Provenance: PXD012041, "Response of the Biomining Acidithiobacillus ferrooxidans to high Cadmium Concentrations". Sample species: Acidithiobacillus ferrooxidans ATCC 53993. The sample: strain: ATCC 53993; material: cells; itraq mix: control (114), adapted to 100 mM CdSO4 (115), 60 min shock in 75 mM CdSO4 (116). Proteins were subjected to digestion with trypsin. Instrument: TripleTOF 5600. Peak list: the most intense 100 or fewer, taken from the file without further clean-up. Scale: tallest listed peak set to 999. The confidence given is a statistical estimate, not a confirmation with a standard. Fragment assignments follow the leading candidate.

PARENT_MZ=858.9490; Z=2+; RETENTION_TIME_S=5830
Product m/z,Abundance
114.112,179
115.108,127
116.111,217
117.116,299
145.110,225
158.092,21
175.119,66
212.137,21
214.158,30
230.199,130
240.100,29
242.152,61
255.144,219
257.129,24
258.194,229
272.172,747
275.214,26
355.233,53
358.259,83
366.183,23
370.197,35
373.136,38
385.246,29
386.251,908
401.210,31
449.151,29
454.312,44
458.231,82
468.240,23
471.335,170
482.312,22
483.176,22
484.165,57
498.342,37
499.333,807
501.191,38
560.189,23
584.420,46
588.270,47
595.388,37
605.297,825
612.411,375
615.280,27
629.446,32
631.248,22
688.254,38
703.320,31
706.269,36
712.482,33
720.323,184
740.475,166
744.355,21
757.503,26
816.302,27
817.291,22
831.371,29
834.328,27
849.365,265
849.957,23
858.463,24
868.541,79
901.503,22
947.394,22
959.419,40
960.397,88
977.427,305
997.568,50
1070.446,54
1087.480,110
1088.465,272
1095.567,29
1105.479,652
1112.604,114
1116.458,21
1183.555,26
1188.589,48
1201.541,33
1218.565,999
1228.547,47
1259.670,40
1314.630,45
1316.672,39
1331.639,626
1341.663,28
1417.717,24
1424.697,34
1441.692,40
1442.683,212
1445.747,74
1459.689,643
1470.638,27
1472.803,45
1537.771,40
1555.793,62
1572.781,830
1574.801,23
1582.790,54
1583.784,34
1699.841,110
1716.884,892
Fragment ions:
- tag reporter, 114.112
- tag reporter, 115.108
- tag reporter, 116.111
- tag reporter, 117.116
- cleaved tag, 145.110
- y1-NH3, 158.092
- y1, 175.119
- a1, 230.199
- y2-NH3, 255.144
- b1, 258.194
- y2, 272.172
- internal QII, 355.233
- a2, 358.259
- b2, 386.251
- y3, 401.210
- y4, 458.231
- a3, 471.335
- b3-NH3, 482.312
- b3, 499.333
- internal QQED, 501.191
- a4, 584.420
- y5-NH3, 588.270
- b4-NH3, 595.388
- y5, 605.297
- b4, 612.411
- a5, 712.482
- y6, 720.323
- b5, 740.475
- y7-H2O, 831.371
- y7, 849.365
- precursor-H2O 2+, 849.957
- b6, 868.541
- y8-H2O, 959.419
- y8-NH3, 960.397
- y8, 977.427
- b7, 997.568
- y9-H2O, 1087.480
- y9-NH3, 1088.465
- b8-NH3, 1095.567
- y9, 1105.479
- b8, 1112.604
- y10-NH3, 1201.541
- y10, 1218.565
- b9, 1259.670
- y11-NH3, 1314.630
- b10, 1316.672
- y11, 1331.639
- y12-H2O, 1441.692
- y12-NH3, 1442.683
- b11, 1445.747
- y12, 1459.689
- precursor, 1716.884
Proposed peptide: [iTRAQ4plex]-LQIIQQEDFGEPR (almost certain, 99%)
Mods: an iTRAQ 4-plex tag on the N-terminus
Calculated mass: 1715.8964 Da
Cleavages seen: 12 of 12
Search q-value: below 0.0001
Protein's organism: Acidithiobacillus ferrooxidans
Precursor neutral mass: 1715.883 Da
Stretches of unproven order: none